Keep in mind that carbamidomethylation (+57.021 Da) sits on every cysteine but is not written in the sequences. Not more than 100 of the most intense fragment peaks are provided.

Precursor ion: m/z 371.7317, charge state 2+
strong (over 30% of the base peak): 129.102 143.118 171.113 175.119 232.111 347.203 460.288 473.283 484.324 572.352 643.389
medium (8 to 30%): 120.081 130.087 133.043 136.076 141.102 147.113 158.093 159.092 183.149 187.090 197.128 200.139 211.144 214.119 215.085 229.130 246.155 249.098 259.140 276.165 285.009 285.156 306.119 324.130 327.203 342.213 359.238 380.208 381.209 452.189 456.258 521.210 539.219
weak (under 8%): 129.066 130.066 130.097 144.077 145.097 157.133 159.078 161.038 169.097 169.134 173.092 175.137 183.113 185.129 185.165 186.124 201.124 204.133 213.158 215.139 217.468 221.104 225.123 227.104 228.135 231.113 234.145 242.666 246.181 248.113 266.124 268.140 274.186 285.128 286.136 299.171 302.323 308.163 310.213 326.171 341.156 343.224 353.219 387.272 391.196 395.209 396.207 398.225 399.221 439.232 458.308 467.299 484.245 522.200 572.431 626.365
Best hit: VAVNLAR
P(correct): 99%
Modifications: none | Molecular formula: C32H59N11O9 | Theoretical neutral mass: 741.4497 Da | Error: -1.2 ppm | Matched intensity: 47% | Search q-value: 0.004 | Source protein: Protein GPR108 (Gpr108, Q91WD0) | Residues: 460-466
Identified fragments:
| m/z | ion |
|---|---|
| 175.119 | y1 |
| 246.155 | y2 |
| 359.238 | y3 |
| 473.283 | y4 |
| 572.352 | y5 |
| 643.389 | y6 |
| 171.113 | b2 |
| 158.093 | y1-NH3 |
| 229.130 | y2-NH3 |
| 342.213 | y3-NH3 |
| 456.258 | y4-NH3 |
| 626.365 | y6-NH3 |
| 143.118 | a2 |
| 157.133 | internal LA-CO |
| 185.129 | internal LA |
| 186.124 | internal VN-CO |
| 200.139 | internal NL-CO |
| 214.119 | internal VN |
| 228.135 | internal NL |
| 285.156 | internal AVN |
| 299.171 | internal NLA |
| 327.203 | internal VNL |

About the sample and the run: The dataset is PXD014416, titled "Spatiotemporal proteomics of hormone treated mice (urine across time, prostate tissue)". The specimen is from Mus musculus. Experimental condition: material: prostate; treatment: untreated; time: 8 weeks. The digesting enzyme was trypsin. Fragment spectra were generated by HCD and measured on Q Exactive.